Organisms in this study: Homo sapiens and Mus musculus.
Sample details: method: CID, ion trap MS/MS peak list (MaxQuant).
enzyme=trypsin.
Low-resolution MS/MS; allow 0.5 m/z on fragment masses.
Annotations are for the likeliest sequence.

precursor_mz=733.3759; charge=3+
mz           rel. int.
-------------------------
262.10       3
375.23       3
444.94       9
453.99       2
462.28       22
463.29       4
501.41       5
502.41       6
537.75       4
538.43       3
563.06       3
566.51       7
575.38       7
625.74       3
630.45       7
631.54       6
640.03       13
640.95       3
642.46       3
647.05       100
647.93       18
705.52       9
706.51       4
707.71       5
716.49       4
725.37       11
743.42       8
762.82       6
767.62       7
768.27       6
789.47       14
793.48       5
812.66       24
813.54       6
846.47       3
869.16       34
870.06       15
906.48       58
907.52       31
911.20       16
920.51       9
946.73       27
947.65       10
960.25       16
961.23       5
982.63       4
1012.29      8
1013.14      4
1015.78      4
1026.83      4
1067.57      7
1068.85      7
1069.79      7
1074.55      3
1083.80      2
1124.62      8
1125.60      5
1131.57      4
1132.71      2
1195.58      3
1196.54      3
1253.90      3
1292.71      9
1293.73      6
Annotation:
* 262.10 = y2
* 375.23 = y3
* 462.28 = y4
* 575.38 = y5
* 789.47 = y7
* 920.51 = y8
* 1067.57 = y9
* 1124.62 = y10
* 563.06 = y10^2
* 1195.58 = y11
* 1292.71 = y12
* 647.05 = y12^2
* 642.46 = b5
* 743.42 = b6
* 906.48 = b7
* 502.41 = b8^2
* 1074.55 = b9
* 537.75 = b9^2
* 1131.57 = b10
* 566.51 = b10^2
* 640.03 = b11^2
* 705.52 = b12^2
* 762.82 = b13^2
* 812.66 = b14^2
* 869.16 = b15^2
* 725.37 = b6-H2O
* 444.94 = b7-H2O^2
* 960.25 = b17-H2O^2
* 463.29 = y4 iso1
* 907.52 = b7 iso1
* 1125.60 = y10 iso1
* 1132.71 = b10 iso1
* 1196.54 = y11 iso1
* 1293.73 = y12 iso1
Potential peptides:
#1 [+57.0215]-VRTDITYPAGFMDVISIDK | 0.60
#2 VRTD[+57.0215]ITYPAGFMDVISIDK | 0.05
#3 another sequence or form | 0.35
The fragments leave the site open.
Measured neutral mass: 2197.106 Da